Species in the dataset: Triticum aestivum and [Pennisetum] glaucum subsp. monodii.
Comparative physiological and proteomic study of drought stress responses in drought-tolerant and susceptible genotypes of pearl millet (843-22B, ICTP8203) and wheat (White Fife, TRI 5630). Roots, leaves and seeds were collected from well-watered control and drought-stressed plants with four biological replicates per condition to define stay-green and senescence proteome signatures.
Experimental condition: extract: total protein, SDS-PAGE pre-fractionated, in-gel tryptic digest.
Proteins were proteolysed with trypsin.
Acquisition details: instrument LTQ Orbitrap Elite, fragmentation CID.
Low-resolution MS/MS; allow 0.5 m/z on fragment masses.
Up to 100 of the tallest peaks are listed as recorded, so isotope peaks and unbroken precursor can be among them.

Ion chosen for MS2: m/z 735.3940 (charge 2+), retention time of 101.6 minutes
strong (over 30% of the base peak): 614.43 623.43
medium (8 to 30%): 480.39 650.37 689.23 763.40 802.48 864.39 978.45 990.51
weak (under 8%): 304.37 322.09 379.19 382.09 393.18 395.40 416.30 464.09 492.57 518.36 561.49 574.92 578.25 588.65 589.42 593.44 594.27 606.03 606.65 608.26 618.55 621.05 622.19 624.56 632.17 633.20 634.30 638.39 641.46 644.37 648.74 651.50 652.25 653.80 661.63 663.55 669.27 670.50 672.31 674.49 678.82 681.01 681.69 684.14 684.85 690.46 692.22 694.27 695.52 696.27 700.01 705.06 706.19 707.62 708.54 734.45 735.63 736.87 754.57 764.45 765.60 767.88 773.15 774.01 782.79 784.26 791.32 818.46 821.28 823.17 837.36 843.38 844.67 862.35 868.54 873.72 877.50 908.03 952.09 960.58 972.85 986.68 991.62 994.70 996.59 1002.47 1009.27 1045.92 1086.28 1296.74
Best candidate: [Gln->pyro-Glu]-QLPGLNTLGISM[Oxidation]AR, high, 99%
Monoisotopic mass: 1468.7708 Da
Error: +1.8 ppm
Matched intensity: 55%
Bond coverage: 10 of 13
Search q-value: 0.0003
Measured neutral mass: 1468.773 Da
Order taken from the database: Q1-L2, M12-R14
What each peak is:
mz,ion
623.43,y12(2+)
614.43,y12-H2O(2+)
480.39,y4
650.37,y6
802.48,b8-H2O
990.51,b10
763.40,y7
978.45,y9
864.39,y8
689.23,b7-H2O
593.44,y5
991.62,b10 isotope
589.42,b6-NH3
960.58,y9-H2O
877.50,b9
651.50,y6 isotope
764.45,y7 isotope
393.18,y3
578.25,a6
322.09,b3
594.27,y5 isotope
379.19,b4